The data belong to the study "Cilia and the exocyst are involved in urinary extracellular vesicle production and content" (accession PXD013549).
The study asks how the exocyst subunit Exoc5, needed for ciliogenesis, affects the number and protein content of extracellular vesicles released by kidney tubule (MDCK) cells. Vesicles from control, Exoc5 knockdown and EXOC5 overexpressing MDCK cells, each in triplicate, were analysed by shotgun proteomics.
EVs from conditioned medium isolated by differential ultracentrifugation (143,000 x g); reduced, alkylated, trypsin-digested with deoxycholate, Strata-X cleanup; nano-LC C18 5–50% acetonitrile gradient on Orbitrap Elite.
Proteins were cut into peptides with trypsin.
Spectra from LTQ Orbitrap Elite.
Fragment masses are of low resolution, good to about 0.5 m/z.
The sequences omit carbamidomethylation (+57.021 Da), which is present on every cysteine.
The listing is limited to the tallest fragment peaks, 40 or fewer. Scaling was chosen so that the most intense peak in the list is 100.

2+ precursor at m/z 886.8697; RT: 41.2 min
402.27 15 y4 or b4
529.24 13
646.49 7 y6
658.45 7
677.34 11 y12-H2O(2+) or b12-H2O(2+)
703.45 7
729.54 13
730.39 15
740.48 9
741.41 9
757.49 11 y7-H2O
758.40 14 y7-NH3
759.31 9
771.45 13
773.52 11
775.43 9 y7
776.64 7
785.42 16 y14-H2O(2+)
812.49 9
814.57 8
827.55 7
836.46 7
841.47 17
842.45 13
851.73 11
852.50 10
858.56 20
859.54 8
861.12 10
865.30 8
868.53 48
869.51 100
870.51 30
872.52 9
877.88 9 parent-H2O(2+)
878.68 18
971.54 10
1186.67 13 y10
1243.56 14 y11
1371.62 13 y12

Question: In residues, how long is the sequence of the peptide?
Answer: Residues: 16.

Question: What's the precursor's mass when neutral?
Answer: The expression (m/z − 1.00728) × 2 evaluates to 1771.725 Da.

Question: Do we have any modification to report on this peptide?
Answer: Nope.

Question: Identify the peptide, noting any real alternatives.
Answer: {"NAESQGCNHEEDAGVR": "99%"}

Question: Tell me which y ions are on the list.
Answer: y6, y7, y10, y11 and y12.

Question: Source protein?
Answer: Lysyl oxidase homolog (A0A8C0TG60), residues 439 to 454 (not unique: other genes encoding it, 3).

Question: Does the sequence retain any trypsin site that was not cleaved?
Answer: Zero missed sites.

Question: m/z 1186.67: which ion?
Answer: The peak at m/z 1186.67 is y10: the last 10 residues (CNHEEDAGVR), charge 1+.